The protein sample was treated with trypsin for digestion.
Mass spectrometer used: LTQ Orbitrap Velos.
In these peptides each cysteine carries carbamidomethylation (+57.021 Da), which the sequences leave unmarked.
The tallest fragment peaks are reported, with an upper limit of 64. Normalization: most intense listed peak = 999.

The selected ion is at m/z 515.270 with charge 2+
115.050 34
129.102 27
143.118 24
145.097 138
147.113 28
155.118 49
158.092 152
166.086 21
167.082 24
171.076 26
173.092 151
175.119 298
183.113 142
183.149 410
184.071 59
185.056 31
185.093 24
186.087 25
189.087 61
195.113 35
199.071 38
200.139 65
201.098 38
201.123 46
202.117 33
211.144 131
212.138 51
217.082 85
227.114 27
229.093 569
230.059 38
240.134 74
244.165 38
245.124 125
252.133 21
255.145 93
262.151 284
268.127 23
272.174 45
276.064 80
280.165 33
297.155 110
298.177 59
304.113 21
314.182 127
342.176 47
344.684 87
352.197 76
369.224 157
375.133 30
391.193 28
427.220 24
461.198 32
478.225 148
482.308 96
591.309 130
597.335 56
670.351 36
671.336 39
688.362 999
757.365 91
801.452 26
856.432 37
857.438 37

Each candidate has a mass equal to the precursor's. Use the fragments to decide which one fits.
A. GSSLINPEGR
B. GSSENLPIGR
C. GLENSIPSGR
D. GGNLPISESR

The answer is GGNLPISESR, option D.

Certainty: 99%
Assignments:
y6 688.362
b3 229.093
internal LP-CO 183.149
y1 175.119
y2 262.151
y1-NH3 158.092
y4 478.225
internal IS-H2O 183.113
internal LP 211.144
y5 591.309
a4 314.182
y2-NH3 245.124
y6^2 344.684
internal SE 217.082
internal SE-CO 189.087
internal PIS 298.177
b4 342.176
internal IS 201.123
y6-NH3 671.336
a3 201.098
internal SE-H2O 199.071
y6-H2O 670.351
b2 115.050
internal PIS-H2O 280.165
y4-NH3 461.198
y3 391.193
y7 801.452
internal PISE 427.220
internal SES 304.113